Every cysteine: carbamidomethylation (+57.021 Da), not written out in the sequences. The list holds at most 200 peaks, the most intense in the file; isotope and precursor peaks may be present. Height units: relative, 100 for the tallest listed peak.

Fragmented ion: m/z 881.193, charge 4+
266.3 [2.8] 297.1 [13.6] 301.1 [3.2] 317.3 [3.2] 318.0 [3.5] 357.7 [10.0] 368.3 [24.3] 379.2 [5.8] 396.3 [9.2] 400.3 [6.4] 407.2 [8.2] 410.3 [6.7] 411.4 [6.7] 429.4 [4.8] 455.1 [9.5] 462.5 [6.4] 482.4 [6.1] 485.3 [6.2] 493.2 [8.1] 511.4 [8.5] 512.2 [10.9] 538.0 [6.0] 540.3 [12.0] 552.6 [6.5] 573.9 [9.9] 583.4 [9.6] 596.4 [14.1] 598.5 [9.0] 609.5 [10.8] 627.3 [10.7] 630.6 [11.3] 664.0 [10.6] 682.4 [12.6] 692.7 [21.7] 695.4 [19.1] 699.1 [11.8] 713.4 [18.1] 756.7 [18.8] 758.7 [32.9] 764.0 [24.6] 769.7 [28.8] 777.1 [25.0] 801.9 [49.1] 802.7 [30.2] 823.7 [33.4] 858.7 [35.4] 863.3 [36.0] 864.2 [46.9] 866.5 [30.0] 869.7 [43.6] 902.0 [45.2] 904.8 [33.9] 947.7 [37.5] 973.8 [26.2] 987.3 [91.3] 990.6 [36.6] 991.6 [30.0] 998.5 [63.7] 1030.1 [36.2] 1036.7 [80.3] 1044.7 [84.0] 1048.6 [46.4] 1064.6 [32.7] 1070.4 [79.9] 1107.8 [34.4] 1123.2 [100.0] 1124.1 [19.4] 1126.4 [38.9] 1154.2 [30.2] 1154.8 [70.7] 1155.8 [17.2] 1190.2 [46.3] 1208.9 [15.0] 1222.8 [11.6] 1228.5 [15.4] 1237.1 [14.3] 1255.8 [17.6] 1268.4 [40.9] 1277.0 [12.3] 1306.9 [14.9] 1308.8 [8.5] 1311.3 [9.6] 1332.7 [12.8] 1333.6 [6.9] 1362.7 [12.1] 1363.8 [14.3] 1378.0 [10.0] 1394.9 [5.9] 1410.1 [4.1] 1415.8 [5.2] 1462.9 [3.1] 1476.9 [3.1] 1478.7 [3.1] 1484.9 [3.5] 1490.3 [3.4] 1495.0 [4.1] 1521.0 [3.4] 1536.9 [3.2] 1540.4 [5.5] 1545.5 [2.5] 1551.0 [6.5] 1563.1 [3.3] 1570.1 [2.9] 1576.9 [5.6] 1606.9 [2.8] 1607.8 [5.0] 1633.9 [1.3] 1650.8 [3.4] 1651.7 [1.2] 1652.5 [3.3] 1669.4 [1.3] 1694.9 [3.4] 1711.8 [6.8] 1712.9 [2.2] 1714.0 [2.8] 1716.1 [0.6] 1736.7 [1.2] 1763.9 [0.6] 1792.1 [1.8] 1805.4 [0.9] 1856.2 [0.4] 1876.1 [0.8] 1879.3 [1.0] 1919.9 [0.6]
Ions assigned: y4 583.4 | y10²⁺ 630.6 | y12²⁺ 758.7 | y14 1716.1 | y17²⁺ 987.3 | y19²⁺ 1126.4 | y20²⁺ 1154.8 | y21²⁺ 1190.2 | y23²⁺ 1268.4 | y24²⁺ 1332.7 | y27³⁺ 998.5 | b8 858.7 | b16 1606.9 | b24²⁺ 1237.1 | y28-H2O²⁺ 1545.5 | b6-H2O 627.3 | b22-H2O²⁺ 1123.2 | b24-H2O²⁺ 1228.5 | b10 or y18²⁺ 1044.7
Top candidate: EALTDDNVEGVAGYDGLSLSQQIPLSEHVYK(+8.01)R(+10.01)
Confidence: confident
Mods: a heavy SILAC label on K31 and a heavy SILAC label on R32
Protein match: D-lactate dehydrogenase (NWMN_2459, A0A0H3KAJ0)
Residues: 33-64
Neutral mass: 3520.743 Da

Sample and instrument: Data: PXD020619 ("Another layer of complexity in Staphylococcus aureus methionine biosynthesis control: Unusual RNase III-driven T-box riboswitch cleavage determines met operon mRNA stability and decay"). Organism of origin: Staphylococcus aureus subsp. aureus str. Newman. Sample conditions: strain: Newman; material: cells; medium: chemically defined medium without methionine; treatment: methionine addition after methionine deprivation; dose: 10 mM methionine. The protease here was trypsin. Fragment tolerance: 0.5 m/z.